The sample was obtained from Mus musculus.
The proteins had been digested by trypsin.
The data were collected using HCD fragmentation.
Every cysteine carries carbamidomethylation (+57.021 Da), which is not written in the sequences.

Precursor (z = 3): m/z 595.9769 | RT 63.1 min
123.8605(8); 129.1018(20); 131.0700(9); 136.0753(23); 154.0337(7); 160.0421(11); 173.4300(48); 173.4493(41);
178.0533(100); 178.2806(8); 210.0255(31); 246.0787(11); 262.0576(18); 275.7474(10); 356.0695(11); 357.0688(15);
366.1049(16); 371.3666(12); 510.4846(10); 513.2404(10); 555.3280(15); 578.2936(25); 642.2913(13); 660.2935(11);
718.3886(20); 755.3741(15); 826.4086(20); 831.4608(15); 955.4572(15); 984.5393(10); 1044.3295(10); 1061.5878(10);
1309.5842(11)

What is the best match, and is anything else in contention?
KVQQAYLEALEHNDK, near certain

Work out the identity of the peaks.
ion	m/z
y1-H2O	129.1018
imm. Y	136.0753
y4	513.2404
b5	555.3280
y5	642.2913
b6	718.3886
y6	755.3741
y7	826.4086
b7	831.4608
y8	955.4572

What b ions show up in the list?
b5, b6 and b7.

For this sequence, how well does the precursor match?
Theoretical m/z 595.9758; mass error +1.8 ppm.

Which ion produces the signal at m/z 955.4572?
Ion: y8. m/z: 955.4572. Corresponds to the last 8 residues (EALEHNDK), charge 1+.